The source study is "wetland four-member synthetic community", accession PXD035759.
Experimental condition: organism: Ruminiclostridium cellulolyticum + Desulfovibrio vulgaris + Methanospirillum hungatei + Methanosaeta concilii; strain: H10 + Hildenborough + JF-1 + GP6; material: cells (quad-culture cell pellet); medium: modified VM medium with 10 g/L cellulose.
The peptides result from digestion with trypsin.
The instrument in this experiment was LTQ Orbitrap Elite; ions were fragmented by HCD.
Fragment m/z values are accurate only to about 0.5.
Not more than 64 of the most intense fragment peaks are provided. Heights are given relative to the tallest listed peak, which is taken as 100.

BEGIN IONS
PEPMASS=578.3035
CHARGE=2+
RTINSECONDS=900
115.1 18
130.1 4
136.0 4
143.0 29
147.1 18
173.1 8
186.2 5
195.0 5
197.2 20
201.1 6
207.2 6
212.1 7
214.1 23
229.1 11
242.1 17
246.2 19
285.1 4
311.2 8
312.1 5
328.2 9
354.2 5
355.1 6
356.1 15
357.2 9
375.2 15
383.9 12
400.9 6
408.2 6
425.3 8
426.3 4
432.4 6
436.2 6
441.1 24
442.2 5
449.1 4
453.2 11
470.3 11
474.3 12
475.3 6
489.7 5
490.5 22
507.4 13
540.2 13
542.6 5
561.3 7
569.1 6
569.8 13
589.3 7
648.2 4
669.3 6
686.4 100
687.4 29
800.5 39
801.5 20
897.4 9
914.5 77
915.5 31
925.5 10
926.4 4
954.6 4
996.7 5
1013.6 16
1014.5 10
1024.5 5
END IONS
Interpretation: AAVNNPN[Deamidated]VEVK (95%)
Formula: C49H82N14O18; Calculated monoisotopic mass: 1154.5932 Da; Precursor mass error: -0.6 ppm; Intensity explained: 67%; Neutral mass: 1154.592 Da; Stretches of unproven order: none
Fragment matches: y1 +K = 147.1; y2 +V = 246.2; y3 +E = 375.2; y4 +V = 474.3; y5 +N[Deamidated] = 589.3; y6 +P = 686.4; y7 +N = 800.5; y7++ = 400.9; y8 +N = 914.5; y9 +V = 1013.6; y9++ = 507.4; b2 +AA = 143.0; b3 +V = 242.1; b4 +N = 356.1; b5 +N = 470.3; y1-NH3 = 130.1; y2-NH3 = 229.1; y6-NH3 = 669.3; y8-NH3 = 897.4; b5-NH3 = 453.2; a2 = 115.1; a3 = 214.1; a4 = 328.2; y6 isotope = 687.4; y7 isotope = 801.5; y8 isotope = 915.5; y9 isotope = 1014.5